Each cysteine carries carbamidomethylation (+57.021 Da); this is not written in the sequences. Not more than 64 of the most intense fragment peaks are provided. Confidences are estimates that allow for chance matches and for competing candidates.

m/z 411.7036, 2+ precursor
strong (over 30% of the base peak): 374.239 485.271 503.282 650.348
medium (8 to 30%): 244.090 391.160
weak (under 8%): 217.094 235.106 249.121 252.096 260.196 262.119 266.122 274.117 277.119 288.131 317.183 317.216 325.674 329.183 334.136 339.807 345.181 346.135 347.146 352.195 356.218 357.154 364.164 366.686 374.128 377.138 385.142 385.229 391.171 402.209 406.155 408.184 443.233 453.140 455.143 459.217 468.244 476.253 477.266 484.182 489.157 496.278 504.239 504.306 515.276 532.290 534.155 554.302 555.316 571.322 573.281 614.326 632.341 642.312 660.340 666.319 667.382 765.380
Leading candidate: GDFEGGLK
Confidence: 99%
Alternative assignments: none
Modifications: none | Elemental formula: C36H55N9O13 | Monoisotopic mass: 821.3919 Da | Matched intensity: 75% | Cleavages seen: 6 of 7 | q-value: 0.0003 | Species: Caulobacter vibrioides
Peaks accounted for: 244.090 internal-EGG, 249.121 internal-FE-CO, 260.196 y2, 277.119 internal-FE, 317.216 y3, 325.674 y6(2+), 334.136 internal-FEG, 374.239 y4, 391.160 internal-FEGG, 485.271 y5-H2O, 503.282 y5, 632.341 y6-H2O, 650.348 y6, 765.380 y7

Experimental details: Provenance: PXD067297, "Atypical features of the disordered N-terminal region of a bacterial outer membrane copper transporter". Species of origin: Caulobacter vibrioides NA1000. Recorded for this sample: strain: NA1000; medium: PYE. Digestion was done with trypsin. Instrument = timsTOF Pro.